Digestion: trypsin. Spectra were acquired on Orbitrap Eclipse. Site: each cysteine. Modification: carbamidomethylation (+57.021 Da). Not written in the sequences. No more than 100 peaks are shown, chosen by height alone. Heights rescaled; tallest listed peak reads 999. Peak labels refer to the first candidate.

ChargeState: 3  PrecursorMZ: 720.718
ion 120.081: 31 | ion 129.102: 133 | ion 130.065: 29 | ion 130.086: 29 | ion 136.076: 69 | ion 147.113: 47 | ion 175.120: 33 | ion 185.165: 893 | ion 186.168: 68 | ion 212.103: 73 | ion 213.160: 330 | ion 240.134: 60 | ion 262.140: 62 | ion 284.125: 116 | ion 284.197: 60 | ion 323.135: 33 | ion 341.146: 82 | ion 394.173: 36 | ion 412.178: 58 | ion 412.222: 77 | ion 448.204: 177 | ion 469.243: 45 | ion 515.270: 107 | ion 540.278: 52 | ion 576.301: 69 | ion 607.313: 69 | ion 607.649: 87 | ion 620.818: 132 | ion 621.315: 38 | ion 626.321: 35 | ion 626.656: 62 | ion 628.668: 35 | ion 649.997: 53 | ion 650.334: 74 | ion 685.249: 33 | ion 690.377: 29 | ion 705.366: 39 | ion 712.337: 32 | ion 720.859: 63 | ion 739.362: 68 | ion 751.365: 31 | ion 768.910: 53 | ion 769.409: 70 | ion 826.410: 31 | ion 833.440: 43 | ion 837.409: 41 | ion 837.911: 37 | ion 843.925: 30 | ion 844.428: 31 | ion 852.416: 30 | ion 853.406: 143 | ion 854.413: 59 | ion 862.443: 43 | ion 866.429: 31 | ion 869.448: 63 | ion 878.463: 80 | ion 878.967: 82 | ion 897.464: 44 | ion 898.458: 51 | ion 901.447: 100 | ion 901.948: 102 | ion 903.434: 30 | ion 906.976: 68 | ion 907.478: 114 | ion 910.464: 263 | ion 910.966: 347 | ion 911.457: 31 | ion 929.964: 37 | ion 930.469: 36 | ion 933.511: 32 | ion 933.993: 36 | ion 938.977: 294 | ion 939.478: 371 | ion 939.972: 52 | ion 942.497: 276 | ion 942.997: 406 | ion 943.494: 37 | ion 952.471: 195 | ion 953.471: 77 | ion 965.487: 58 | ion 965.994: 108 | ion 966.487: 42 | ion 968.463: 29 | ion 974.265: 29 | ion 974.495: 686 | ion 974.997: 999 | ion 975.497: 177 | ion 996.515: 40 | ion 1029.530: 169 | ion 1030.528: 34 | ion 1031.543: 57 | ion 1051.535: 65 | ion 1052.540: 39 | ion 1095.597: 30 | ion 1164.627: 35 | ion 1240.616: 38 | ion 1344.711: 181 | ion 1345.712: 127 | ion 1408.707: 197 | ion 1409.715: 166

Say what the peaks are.
129.10 y1-H2O
130.09 y1-NH3
136.08 Imm-Y
147.11 y1
185.17 a2
186.17 a2 isotope
212.10 GPG internal
213.16 b2
262.14 y2
284.13 PGE internal
284.20 b3
341.15 GPGE internal
412.22 PGEK internal
448.20 y4
576.30 y5
626.32 y17^3+
626.66 y17^3+ isotope
650.00 y18^3+
650.33 y18^3+ isotope
739.36 y6
768.91 y13^2+
769.41 y13^2+ isotope
853.41 y7
854.41 y7 isotope
878.46 y16-CH4SO^2+
878.97 y16-CH4SO^2+ isotope
906.98 y17-CH4SO^2+
907.48 y17-CH4SO^2+ isotope
910.46 y16^2+
910.97 y16^2+ isotope
938.98 y17^2+
939.48 y17^2+ isotope
939.97 y17^2+ 2nd isotope
942.50 y18-CH4SO^2+
943.00 y18-CH4SO^2+ isotope
943.49 y18-CH4SO^2+ 2nd isotope
952.47 y8
953.47 y8 isotope
965.49 y18-H2O^2+
965.99 y18-H2O^2+ isotope
966.49 y18-H2O^2+ 2nd isotope
974.50 y18^2+
975.00 y18^2+ isotope
975.50 y18^2+ 2nd isotope
996.52 b10
1051.54 y9
1052.54 y9 isotope
1164.63 y10
1344.71 y12-CH4SO
1345.71 y12-CH4SO isotope
1408.71 y12
1409.72 y12 isotope

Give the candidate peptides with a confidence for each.
VIAGPGEKPM(ox)IVVNYKGEDK
Confidence: near certain, 99%